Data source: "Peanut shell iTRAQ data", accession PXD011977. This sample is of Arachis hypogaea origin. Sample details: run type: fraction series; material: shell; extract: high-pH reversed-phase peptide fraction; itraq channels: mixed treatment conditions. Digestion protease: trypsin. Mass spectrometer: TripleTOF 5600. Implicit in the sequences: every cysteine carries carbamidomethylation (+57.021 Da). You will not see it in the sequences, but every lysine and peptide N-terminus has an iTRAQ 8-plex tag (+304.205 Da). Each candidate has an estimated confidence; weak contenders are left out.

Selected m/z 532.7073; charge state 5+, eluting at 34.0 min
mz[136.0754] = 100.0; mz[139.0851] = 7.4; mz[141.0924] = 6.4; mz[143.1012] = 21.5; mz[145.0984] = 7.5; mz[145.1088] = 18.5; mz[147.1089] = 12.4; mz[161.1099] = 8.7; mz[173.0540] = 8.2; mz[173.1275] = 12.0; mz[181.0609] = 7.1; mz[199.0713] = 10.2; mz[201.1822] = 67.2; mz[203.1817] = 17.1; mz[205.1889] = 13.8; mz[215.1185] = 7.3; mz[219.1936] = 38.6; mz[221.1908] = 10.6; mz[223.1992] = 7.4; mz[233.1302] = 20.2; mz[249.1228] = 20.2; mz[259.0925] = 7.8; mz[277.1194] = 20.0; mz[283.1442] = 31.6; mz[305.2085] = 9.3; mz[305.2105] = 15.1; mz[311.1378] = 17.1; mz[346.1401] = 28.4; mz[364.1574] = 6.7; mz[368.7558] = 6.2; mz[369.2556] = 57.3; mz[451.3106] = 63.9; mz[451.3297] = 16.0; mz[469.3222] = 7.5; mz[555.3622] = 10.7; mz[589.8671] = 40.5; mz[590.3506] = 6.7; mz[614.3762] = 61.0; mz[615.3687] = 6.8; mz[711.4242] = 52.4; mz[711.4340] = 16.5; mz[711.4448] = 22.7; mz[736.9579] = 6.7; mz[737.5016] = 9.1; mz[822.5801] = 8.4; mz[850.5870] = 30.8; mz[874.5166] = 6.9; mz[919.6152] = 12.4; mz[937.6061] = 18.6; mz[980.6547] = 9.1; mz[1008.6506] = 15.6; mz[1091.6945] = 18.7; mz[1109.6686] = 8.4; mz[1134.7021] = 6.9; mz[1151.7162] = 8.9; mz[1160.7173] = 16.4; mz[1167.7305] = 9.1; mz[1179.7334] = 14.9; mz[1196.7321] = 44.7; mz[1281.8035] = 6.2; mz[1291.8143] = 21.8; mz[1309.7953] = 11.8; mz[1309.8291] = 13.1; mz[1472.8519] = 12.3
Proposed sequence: KISATSIYFESLPYK [0.99]
Chemical formula: C104[13C]21H199N26[15N]3O33 | Calculated monoisotopic mass: 2658.5401 Da | Precursor mass error: -15.0 ppm | Share of listed intensity explained: 58% | Bond coverage: 11 of 14 | Neutral mass: 2658.500 Da | Order not shown by the fragments: F9-L12
Fragment ions:
mz[136.0754] = 100.0 "imm Y"; mz[139.0851] = 7.4 "?"; mz[141.0924] = 6.4 "?"; mz[143.1012] = 21.5 "?"; mz[145.0984] = 7.5 "?"; mz[145.1088] = 18.5 "?"; mz[147.1089] = 12.4 "?"; mz[161.1099] = 8.7 "?"; mz[173.0540] = 8.2 "?"; mz[173.1275] = 12.0 "?"; mz[181.0609] = 7.1 "?"; mz[199.0713] = 10.2 "?"; mz[201.1822] = 67.2 "?"; mz[203.1817] = 17.1 "?"; mz[205.1889] = 13.8 "?"; mz[215.1185] = 7.3 "?"; mz[219.1936] = 38.6 "?"; mz[221.1908] = 10.6 "?"; mz[223.1992] = 7.4 "?"; mz[233.1302] = 20.2 "?"; mz[249.1228] = 20.2 "internal FE-28"; mz[259.0925] = 7.8 "?"; mz[277.1194] = 20.0 "internal FE"; mz[283.1442] = 31.6 "internal YF-28"; mz[305.2085] = 9.3 "tag ion"; mz[305.2105] = 15.1 "?"; mz[311.1378] = 17.1 "internal YF"; mz[346.1401] = 28.4 "?"; mz[364.1574] = 6.7 "?"; mz[368.7558] = 6.2 "?"; mz[369.2556] = 57.3 "b1^2+"; mz[451.3106] = 63.9 "y1"; mz[451.3297] = 16.0 "?"; mz[469.3222] = 7.5 "b3^2+"; mz[555.3622] = 10.7 "b5^2+"; mz[589.8671] = 40.5 "b6-18^2+"; mz[590.3506] = 6.7 "b6-17^2+"; mz[614.3762] = 61.0 "y2"; mz[615.3687] = 6.8 "?"; mz[711.4242] = 52.4 "?"; mz[711.4340] = 16.5 "y3"; mz[711.4448] = 22.7 "?"; mz[736.9579] = 6.7 "b8^2+"; mz[737.5016] = 9.1 "b1"; mz[822.5801] = 8.4 "a2"; mz[850.5870] = 30.8 "b2"; mz[874.5166] = 6.9 "?"; mz[919.6152] = 12.4 "b3-18"; mz[937.6061] = 18.6 "b3"; mz[980.6547] = 9.1 "a4"; mz[1008.6506] = 15.6 "b4"; mz[1091.6945] = 18.7 "b5-18"; mz[1109.6686] = 8.4 "b5"; mz[1134.7021] = 6.9 "?"; mz[1151.7162] = 8.9 "?"; mz[1160.7173] = 16.4 "?"; mz[1167.7305] = 9.1 "?"; mz[1179.7334] = 14.9 "b6-17"; mz[1196.7321] = 44.7 "b6"; mz[1281.8035] = 6.2 "a7"; mz[1291.8143] = 21.8 "b7-18"; mz[1309.7953] = 11.8 "?"; mz[1309.8291] = 13.1 "b7"; mz[1472.8519] = 12.3 "b8"